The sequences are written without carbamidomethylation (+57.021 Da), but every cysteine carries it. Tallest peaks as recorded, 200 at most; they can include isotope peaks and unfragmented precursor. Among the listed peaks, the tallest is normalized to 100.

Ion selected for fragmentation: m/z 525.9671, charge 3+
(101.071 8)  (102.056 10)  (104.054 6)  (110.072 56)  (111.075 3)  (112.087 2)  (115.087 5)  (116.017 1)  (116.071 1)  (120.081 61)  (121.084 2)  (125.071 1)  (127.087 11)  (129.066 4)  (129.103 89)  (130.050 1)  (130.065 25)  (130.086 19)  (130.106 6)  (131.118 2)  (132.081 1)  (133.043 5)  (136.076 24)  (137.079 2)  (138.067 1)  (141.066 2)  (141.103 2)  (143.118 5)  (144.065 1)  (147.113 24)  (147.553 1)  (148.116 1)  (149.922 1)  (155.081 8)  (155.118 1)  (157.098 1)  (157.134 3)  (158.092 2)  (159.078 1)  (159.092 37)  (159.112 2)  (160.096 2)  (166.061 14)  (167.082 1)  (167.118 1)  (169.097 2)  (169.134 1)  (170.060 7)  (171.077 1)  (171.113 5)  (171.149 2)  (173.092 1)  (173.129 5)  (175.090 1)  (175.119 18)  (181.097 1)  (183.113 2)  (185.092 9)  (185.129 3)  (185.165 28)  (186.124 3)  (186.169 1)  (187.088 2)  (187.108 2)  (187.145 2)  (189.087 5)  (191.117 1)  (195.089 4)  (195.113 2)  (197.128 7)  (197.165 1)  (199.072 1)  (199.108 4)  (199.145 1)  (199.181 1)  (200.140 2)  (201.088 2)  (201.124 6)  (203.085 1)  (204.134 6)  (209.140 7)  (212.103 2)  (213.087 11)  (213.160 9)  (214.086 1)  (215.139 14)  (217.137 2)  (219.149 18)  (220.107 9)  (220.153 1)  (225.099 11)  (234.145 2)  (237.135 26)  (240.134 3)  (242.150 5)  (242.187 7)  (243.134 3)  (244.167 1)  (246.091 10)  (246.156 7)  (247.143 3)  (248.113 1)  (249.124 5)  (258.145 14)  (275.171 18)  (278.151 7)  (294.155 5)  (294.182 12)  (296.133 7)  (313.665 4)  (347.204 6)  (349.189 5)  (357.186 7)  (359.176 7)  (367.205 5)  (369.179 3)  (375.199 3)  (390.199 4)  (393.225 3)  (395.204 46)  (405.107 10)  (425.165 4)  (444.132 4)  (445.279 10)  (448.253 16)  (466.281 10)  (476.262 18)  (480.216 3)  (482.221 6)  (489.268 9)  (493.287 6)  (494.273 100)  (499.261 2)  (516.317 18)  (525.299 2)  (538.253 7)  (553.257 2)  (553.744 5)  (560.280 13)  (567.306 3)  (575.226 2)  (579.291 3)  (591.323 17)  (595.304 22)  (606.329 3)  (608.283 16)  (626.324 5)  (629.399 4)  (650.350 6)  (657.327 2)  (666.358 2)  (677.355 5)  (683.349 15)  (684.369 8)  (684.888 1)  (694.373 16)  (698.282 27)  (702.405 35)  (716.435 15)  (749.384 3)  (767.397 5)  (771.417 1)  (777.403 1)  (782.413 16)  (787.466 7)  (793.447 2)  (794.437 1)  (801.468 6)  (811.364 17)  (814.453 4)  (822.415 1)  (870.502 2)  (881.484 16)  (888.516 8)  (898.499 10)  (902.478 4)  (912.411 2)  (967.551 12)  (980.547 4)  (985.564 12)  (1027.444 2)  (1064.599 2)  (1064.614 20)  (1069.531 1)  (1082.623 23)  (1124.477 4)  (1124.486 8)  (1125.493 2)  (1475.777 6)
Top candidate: HSAVVPPTASLAGLQK
Estimated confidence: 99%
Calculated mass: 1574.8780 Da | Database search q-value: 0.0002 | From protein: SET domain-containing protein (Tb09.211.1620, Q38DZ4) | Observed mass: 1574.879 Da
Peaks accounted for: Q immonium 101.071 | H immonium 110.072 | H immonium iso1 111.075 | y(1)-H2O+ 129.103 | y(1)-NH3+ 130.086 | y(1)+ 147.113 | y(1)+ iso1 148.116 | b(2)+ 225.099 | int(LAG) 242.150 | y(2)-NH3+ 258.145 | y(2)+ 275.171 | int(VPP) 294.182 | b(3)+ 296.133 | b(4)+ 395.204 | y(4)+ 445.279 | a(5)+ 466.281 | b(5)-H2O+ 476.262 | y(10)++ 493.287 | b(5)+ 494.273 | y(5)+ 516.317 | b(6)+ 591.323 | y(6)+ 629.399 | y(7)+ 716.435 | b(8)-H2O+ 771.417 | y(8)+ 787.466 | y(9)-H2O+ 870.502 | y(9)+ 888.516 | y(10)-H2O+ 967.551 | y(10)+ 985.564 | y(11)-H2O+ 1064.614 | y(11)+ 1082.623

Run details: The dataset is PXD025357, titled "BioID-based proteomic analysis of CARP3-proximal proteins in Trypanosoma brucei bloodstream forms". In terms of species, the sample is from Trypanosoma brucei. Sample details: material: cells; time: bloodstream form. Protease for the digest: trypsin. The experiment used Q Exactive as its mass spectrometer. Where isotope peaks gave a fragment's charge, it was converted to its singly charged m/z.